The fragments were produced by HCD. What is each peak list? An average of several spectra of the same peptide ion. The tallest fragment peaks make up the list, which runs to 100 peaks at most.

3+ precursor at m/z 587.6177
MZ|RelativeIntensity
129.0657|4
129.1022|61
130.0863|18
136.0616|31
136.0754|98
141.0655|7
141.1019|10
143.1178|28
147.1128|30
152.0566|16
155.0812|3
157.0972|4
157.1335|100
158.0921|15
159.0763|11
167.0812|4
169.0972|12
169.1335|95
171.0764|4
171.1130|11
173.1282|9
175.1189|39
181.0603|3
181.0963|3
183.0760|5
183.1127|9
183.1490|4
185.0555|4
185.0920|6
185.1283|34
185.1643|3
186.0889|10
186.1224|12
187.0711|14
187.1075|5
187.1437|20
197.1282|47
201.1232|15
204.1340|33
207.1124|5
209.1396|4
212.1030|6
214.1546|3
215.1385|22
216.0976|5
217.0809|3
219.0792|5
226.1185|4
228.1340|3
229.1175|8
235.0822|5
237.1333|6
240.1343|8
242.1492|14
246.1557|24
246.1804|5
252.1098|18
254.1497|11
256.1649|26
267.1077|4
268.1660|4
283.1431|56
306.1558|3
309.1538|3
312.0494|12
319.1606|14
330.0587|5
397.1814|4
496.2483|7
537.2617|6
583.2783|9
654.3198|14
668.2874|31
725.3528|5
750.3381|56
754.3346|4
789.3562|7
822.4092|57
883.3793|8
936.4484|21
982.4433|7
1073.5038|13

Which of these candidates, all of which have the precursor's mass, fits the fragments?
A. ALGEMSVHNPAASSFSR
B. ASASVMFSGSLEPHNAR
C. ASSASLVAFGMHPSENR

A, which is ALGEMSVHNPAASSFSR. Per candidate, the matched b and y ions number 12 for A, 3 for B and 2 for C.

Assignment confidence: 99%
Matched peaks: 175.12: y1, 496.25: y4, 583.28: y5, 654.32: y6, 725.35: y7, 822.41: y8, 936.45: y9, 1073.50: y10, 537.26: y10^2+, 185.13: b2, 242.15: b3, 750.34: b15^2+, 158.09: y1-17, 283.14: y5-18^2+, 668.29: b14-17^2+, 157.13: a2, 214.15: a3, 240.13: int(PAA)